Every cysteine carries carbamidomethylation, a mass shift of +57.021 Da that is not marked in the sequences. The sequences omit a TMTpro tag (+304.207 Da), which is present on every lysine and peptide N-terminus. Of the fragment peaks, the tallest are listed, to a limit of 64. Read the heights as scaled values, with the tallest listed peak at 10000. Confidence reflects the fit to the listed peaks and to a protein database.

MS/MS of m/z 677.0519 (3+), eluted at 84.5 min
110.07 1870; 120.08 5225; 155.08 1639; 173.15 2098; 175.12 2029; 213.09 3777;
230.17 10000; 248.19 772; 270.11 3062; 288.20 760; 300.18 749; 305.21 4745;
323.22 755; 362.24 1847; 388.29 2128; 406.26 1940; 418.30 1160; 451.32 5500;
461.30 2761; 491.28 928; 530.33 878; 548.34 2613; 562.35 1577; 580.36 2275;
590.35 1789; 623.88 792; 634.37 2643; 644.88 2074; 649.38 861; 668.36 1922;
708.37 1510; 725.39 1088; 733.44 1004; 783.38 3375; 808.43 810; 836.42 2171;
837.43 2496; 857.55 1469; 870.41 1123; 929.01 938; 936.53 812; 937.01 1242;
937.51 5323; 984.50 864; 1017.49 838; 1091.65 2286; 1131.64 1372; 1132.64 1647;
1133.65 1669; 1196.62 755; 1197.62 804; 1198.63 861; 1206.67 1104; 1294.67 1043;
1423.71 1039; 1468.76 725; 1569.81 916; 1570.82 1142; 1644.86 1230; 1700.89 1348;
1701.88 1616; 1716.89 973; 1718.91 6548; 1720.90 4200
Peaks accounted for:
451.32 y_1
580.36 y_2
623.88 y_5^2
406.26 b_1
668.36 b_3
783.38 b_4
870.41 b_5
1017.49 b_6
725.39 b_7^2
562.35 y_2-H2O
120.08 Imm-F
305.21 whole tag
Putative IDs:
1. TFDDSFKEK 99%
Elemental formula: C74[13C]21H148N14[15N]6O27
Monoisotopic mass: 2028.1349 Da
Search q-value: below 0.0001
Protein's organism: Homo sapiens
Precursor neutral mass: 2028.134 Da
Order not fixed by the main ion series: F2-D3

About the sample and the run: The sample was obtained from Homo sapiens. The proteins were cleaved with trypsin. Fragment spectra were generated by HCD and measured on Orbitrap Exploris 480.